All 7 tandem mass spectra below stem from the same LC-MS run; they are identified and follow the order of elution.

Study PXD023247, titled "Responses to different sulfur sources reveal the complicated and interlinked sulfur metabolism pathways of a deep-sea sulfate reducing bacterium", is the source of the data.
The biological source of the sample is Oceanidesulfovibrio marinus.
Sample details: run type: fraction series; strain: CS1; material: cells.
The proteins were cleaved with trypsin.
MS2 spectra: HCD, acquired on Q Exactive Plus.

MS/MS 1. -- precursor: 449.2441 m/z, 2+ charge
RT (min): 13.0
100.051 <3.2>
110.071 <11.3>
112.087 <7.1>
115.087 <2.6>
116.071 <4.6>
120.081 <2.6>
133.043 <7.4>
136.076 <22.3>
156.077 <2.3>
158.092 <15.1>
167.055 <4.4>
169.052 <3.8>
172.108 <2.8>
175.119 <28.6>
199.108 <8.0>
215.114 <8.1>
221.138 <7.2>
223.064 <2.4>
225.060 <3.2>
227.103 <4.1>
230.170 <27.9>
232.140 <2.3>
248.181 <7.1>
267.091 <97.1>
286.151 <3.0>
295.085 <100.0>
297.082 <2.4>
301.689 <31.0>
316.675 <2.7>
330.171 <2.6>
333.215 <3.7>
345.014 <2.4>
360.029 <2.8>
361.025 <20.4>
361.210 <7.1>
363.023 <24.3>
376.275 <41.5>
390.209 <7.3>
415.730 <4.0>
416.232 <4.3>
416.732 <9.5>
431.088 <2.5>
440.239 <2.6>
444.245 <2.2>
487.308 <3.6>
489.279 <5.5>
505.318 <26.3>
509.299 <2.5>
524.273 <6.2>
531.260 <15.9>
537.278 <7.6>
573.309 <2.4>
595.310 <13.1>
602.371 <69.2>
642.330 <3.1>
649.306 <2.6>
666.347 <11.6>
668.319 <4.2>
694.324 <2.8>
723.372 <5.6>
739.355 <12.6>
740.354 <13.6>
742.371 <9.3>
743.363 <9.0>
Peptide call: [+42.0106]-SLSPPAAGR
Conf.: probable
Chemical formula: C38H64N12O13; Monoisotopic mass: 896.4716 Da; Bonds covered: 5 of 8; Residues whose order the peaks leave open: S1-S3
Peaks accounted for:
112.087: immonium R-NH3
158.092: y(1)-NH3+
175.119: y(1)+
215.114: y(2)-NH3+
232.140: y(2)+
286.151: y(3)-NH3+
330.171: b(3)+
440.239: precursor-H2O++
524.273: b(5)+
595.310: b(6)+
666.347: b(7)+
723.372: b(8)+

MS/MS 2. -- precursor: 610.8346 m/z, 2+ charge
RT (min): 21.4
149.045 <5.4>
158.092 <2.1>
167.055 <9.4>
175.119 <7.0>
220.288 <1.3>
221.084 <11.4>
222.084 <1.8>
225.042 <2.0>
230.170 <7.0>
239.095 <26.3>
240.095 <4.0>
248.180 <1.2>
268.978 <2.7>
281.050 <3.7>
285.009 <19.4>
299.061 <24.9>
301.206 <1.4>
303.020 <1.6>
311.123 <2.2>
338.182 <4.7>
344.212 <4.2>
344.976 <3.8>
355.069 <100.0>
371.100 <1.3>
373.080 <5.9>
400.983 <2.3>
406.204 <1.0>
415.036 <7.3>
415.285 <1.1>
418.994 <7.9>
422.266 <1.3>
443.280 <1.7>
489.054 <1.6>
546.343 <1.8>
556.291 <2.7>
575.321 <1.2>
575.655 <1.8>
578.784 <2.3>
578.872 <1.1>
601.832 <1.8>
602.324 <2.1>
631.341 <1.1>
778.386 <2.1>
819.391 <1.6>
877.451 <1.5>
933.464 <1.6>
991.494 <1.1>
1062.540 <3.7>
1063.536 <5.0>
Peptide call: [+229.1629]-NVGMSASGLR
Conf.: probable
Chemical formula: C47[13C]4H90N15[15N]O16S; Monoisotopic mass: 1219.6546 Da; Bonds covered: 5 of 9; Residues whose order the peaks leave open: G3-M4, S5-G8
Peaks accounted for:
158.092: y(1)-NH3+
175.119: y(1)+
230.170: tag ion
344.212: b(1)+
415.285: a(2)+
443.280: b(2)+
601.832: precursor-H2O++
602.324: precursor-NH3++
631.341: b(4)+
778.386: y(8)+
877.451: y(9)+
933.464: b(8)+

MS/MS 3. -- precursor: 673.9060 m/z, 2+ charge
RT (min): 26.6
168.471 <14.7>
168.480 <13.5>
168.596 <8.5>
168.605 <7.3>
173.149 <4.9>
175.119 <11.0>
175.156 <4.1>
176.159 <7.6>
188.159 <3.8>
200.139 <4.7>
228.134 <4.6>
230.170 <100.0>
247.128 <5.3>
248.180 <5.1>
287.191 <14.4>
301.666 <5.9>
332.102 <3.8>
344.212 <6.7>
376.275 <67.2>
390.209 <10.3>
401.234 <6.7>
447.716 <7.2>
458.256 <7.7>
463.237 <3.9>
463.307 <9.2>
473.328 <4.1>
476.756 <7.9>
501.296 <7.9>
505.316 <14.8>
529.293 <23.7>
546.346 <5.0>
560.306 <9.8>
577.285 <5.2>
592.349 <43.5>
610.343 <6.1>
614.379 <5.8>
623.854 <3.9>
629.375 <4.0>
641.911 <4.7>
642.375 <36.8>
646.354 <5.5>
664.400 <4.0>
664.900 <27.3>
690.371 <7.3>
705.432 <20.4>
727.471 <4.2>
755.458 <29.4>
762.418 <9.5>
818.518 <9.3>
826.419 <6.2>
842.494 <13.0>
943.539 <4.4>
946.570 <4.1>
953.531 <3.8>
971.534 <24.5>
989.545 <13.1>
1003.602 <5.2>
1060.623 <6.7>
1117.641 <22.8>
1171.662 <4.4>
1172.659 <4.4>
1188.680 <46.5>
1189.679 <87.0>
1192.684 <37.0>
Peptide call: [+229.1629]-GGGGALLSEK[+229.1629]
Conf.: confident
Chemical formula: C53[13C]8H105N13[15N]2O18; Monoisotopic mass: 1345.7971 Da; Bonds covered: 9 of 9; Organism: Oceanidesulfovibrio marinus; Residues whose order the peaks leave open: none
Peaks accounted for:
230.170: tag ion
287.191: b(1)+
344.212: b(2)+
376.275: y(1)+
401.234: b(3)+
458.256: b(4)+
501.296: a(5)+
505.316: y(2)+
529.293: b(5)+
592.349: y(3)+
614.379: a(6)+
642.375: b(6)+
664.900: precursor-H2O++
705.432: y(4)+
755.458: b(7)+
818.518: y(5)+
842.494: b(8)+
943.539: a(9)+
946.570: y(7)+
953.531: b(9)-H2O+
971.534: b(9)+
1003.602: y(8)+
1060.623: y(9)+

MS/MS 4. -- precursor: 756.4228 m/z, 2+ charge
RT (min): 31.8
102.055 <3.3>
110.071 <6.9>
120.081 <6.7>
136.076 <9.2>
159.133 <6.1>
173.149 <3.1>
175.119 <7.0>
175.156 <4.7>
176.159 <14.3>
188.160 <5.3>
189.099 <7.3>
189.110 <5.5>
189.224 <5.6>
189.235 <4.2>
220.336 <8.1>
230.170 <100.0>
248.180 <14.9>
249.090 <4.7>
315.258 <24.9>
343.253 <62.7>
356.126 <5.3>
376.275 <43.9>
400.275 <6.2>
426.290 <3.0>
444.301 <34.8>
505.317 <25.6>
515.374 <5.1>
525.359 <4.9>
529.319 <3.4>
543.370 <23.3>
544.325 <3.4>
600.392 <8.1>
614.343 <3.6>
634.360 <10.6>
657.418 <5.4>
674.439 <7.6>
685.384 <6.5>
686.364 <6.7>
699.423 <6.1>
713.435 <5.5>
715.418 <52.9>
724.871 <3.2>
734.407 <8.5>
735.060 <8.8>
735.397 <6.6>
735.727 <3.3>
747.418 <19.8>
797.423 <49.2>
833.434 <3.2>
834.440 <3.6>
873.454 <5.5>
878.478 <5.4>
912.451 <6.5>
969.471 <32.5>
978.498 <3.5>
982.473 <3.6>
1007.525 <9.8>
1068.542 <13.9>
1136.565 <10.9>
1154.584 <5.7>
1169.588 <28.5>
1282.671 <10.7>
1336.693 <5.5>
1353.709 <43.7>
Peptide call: [+229.1629]-LTVGDYEEK[+229.1629]
Conf.: confident
Chemical formula: C62[13C]8H112N12[15N]2O22; Monoisotopic mass: 1510.8285 Da; Bonds covered: 8 of 8; Residues whose order the peaks leave open: none
Peaks accounted for:
102.055: immonium E
136.076: immonium Y
230.170: tag ion
315.258: a(1)+
343.253: b(1)+
376.275: y(1)+
426.290: b(2)-H2O+
444.301: b(2)+
505.317: y(2)+
515.374: a(3)+
525.359: b(3)-H2O+
543.370: b(3)+
600.392: b(4)+
634.360: y(3)+
715.418: b(5)+
747.418: precursor-H2O++
797.423: y(4)+
878.478: b(6)+
912.451: y(5)+
969.471: y(6)+
1007.525: b(7)+
1068.542: y(7)+
1136.565: b(8)+
1169.588: y(8)+

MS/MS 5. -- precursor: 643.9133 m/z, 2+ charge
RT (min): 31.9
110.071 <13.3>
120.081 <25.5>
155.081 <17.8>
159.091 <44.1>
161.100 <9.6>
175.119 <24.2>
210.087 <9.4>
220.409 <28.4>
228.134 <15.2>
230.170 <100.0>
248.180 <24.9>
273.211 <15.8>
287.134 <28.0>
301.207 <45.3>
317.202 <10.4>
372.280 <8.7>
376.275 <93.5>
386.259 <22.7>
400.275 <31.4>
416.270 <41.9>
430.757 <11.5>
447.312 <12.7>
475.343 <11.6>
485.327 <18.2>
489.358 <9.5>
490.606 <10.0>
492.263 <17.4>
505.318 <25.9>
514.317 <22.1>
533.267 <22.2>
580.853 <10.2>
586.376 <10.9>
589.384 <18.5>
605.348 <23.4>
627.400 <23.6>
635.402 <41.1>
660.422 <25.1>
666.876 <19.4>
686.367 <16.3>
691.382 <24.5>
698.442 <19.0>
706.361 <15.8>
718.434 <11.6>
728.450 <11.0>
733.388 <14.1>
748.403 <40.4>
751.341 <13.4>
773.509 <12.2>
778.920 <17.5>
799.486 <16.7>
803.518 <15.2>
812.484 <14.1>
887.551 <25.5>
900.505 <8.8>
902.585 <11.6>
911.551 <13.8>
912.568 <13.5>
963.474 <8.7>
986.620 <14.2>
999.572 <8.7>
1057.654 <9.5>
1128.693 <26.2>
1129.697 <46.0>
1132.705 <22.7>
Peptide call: [+229.1629]-AVNLANVK[+229.1629]
Conf.: confident
Chemical formula: C52[13C]8H105N13[15N]2O15; Monoisotopic mass: 1285.8124 Da; Bonds covered: 7 of 7; Residues whose order the peaks leave open: none
Peaks accounted for:
230.170: tag ion
273.211: a(1)+
301.207: b(1)+
372.280: a(2)+
376.275: y(1)+
400.275: b(2)+
475.343: y(2)+
514.317: b(3)+
589.384: y(3)+
627.400: b(4)+
635.402: precursor-NH3++
660.422: y(4)+
698.442: b(5)+
773.509: y(5)+
812.484: b(6)+
887.551: y(6)+
911.551: b(7)+
986.620: y(7)+
Likely interfering peptide: [+229.1629]-GVVTAAAIK[+229.1629]/2 at m/z 644.42, with b(2)+ 386.259, b(3)+ 485.327, y(2)+ 489.358, b(4)+ 586.376, b(6)+ 728.450, b(7)+ 799.486, y(6)+ 803.518, y(7)+ 902.585, b(8)+ 912.568

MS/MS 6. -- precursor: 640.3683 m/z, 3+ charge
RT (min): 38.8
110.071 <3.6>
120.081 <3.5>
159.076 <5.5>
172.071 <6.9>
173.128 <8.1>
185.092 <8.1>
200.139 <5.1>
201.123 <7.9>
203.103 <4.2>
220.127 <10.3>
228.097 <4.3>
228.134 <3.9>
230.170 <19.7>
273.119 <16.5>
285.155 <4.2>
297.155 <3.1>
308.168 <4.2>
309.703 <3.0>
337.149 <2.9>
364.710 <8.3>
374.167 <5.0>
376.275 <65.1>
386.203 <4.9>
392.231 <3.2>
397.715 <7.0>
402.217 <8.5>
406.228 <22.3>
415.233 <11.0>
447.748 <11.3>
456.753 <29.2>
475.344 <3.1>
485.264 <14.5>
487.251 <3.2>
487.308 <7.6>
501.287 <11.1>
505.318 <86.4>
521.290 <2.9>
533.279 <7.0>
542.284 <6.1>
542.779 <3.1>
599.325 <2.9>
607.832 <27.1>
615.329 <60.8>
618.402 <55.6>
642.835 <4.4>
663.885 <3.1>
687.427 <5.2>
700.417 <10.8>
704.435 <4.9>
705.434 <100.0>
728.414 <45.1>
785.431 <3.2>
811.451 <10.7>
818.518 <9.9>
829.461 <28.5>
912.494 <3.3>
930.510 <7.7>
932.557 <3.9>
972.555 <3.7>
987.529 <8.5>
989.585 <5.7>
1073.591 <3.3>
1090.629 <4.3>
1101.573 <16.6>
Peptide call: [+229.1629]-GDVNLTTGNLSLEK[+229.1629]
Conf.: confident
Chemical formula: C77[13C]8H145N19[15N]2O28; Monoisotopic mass: 1918.0777 Da; Bonds covered: 12 of 13; Residues whose order the peaks leave open: G1-D2
Peaks accounted for:
159.076: int. TG
172.071: int. GN
173.128: int. LS-CO
185.092: int. TT-H2O
200.139: int. NL-CO
201.123: int. LS
203.103: int. TT
228.134: int. NL
230.170: tag ion
273.119: int. TGN
285.155: int. GNL
309.703: y(3)++
374.167: int. TTGN
376.275: y(1)+
386.203: int. TGNL
402.217: b(2)+
487.308: y(2)-H2O+
501.287: b(3)+
505.318: y(2)+
615.329: b(4)+
618.402: y(3)+
687.427: y(4)-H2O+
700.417: a(5)+
705.434: y(4)+
728.414: b(5)+
811.451: b(6)-H2O+
818.518: y(5)+
829.461: b(6)+
912.494: b(7)-H2O+
930.510: b(7)+
932.557: y(6)+
972.555: y(7)-NH3+
987.529: b(8)+
989.585: y(7)+
1090.629: y(8)+
1101.573: b(9)+

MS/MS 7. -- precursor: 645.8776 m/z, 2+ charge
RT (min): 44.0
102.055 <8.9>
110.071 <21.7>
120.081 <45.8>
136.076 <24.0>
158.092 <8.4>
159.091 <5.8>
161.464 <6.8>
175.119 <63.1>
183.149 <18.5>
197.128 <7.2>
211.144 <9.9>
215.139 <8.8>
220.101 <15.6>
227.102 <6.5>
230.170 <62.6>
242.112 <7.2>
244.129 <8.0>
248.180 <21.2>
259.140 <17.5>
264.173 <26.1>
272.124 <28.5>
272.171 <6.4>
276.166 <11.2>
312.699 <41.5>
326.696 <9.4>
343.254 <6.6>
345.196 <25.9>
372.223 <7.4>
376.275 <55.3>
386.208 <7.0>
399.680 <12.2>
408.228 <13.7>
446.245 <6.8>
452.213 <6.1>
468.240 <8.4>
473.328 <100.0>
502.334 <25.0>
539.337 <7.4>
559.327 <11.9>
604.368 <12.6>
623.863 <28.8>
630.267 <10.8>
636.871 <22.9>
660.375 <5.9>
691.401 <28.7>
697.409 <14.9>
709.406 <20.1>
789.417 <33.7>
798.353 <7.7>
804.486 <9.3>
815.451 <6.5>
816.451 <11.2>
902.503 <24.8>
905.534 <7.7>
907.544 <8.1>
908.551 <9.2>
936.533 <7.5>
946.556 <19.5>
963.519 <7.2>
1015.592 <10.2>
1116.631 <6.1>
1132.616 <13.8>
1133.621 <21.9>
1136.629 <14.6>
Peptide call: [+229.1629]-DTLTELLTR
Conf.: confident
Chemical formula: C53[13C]4H100N13[15N]O19; Monoisotopic mass: 1289.7394 Da; Bonds covered: 8 of 8; Organism: Oceanidesulfovibrio marinus; Residues whose order the peaks leave open: none
Peaks accounted for:
102.055: immonium E
158.092: y(1)-NH3+
175.119: y(1)+
230.170: tag ion
259.140: y(2)-NH3+
276.166: y(2)+
345.196: b(1)+
372.223: y(3)-NH3+
446.245: b(2)+
502.334: y(4)+
559.327: b(3)+
636.871: precursor-H2O++
660.375: b(4)+
789.417: b(5)+
902.503: b(6)+
946.556: y(8)+
1015.592: b(7)+
1116.631: b(8)+